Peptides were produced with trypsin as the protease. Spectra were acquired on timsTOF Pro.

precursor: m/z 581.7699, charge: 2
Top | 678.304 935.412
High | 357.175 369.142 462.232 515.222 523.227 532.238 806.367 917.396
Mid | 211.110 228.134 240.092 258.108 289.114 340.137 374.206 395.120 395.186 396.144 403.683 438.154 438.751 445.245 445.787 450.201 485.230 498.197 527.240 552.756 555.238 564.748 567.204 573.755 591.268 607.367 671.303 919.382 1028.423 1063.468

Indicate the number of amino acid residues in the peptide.
Its length is 10 residues.

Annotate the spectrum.
462.23 is y4+ | 591.27 is y5+ | 678.30 is y6+ | 806.37 is y7+ | 403.68 is y7++ | 935.41 is y8+ | 1063.47 is y9+ | 532.24 is y9++ | 228.13 is b2+ | 357.18 is b3+ | 485.23 is b4+ | 917.40 is b8+ | 523.23 is y9-H2O++ | 211.11 is b2-NH3+ | 555.24 is b5-NH3+ | 258.11 is internal QE

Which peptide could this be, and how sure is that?
VQEQSESEAR
How sure: 99%

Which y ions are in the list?
y4, y5, y6, y7, y8 and y9.

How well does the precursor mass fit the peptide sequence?
Calculated m/z 581.7704 implies an error of -0.8 ppm.

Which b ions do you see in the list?
b2, b3, b4 and b8.

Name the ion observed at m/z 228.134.
The peak at m/z 228.134 comes from b2+, that is, the first 2 residues (VQ), charge 1+.